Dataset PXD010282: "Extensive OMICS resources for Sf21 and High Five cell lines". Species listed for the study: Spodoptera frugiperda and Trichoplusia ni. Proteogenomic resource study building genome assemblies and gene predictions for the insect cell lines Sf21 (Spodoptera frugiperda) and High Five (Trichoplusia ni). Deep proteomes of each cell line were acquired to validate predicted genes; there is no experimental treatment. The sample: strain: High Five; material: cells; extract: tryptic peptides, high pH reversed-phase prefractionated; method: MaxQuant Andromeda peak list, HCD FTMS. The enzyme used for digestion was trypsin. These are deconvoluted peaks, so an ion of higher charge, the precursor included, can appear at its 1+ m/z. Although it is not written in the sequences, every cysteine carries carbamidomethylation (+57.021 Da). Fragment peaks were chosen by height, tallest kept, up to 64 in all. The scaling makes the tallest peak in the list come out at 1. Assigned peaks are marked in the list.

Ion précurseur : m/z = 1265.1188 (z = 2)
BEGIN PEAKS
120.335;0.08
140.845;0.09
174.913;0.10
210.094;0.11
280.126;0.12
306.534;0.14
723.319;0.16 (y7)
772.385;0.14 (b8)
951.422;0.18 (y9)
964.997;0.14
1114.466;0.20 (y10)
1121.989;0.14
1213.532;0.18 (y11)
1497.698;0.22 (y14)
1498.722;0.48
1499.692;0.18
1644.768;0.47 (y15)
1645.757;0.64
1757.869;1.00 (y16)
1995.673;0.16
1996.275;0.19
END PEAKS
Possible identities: {"VASTENGIIFGNIVYEVSGASMDR": 0.90}
Monoisotopic mass: 2528.2217 Da
Mass error: +0.5 ppm
Backbone bonds with an ion: 7 of 23
Residues the ladder does not order: V1-I8, G11-I13, E16-V17, S18-R24